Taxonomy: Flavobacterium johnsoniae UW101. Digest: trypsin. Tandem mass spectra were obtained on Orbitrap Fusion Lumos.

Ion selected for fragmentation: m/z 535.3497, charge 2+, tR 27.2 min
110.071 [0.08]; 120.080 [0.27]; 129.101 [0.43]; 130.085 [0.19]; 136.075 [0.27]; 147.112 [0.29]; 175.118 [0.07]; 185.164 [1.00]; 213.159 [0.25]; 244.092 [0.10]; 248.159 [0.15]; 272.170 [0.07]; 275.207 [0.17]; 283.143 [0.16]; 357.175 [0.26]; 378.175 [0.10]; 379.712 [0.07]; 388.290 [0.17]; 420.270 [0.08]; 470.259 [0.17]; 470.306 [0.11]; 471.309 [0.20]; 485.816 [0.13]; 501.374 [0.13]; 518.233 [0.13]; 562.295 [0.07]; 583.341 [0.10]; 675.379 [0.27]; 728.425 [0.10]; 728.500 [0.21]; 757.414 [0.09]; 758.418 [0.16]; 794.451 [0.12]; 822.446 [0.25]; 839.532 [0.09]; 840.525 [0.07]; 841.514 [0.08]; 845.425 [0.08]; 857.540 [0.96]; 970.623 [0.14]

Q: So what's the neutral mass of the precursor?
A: Evaluating 2 × (m/z − 1.00728) gives 1068.685 Da.

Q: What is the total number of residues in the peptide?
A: Length: 9 residues.

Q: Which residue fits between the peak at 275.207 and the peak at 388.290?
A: The observed gap, 113.083, agrees with the residue mass of leucine or isoleucine (L/I), 113.084.

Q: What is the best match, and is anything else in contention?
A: VIENIILKK (very high, 99%)

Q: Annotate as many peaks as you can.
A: 185.164 [a2] | 857.540 [y7] | 129.101 [y1-H2O] | 147.112 [y1] | 357.175 [internal-IEN] | 213.159 [b2] | 728.500 [y6] | 130.085 [y1-NH3] | 470.259 [internal-IENI] | 388.290 [y3] | 275.207 [y2] | 970.623 [y8] | 501.374 [y4] | 485.816 [y8²⁺] | 244.092 [internal-EN] | 839.532 [y7-H2O] | 420.270 [y7-H2O²⁺]

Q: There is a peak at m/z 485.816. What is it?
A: That peak, m/z 485.816, is y8²⁺: the last 8 residues (IENIILKK), charge 2+.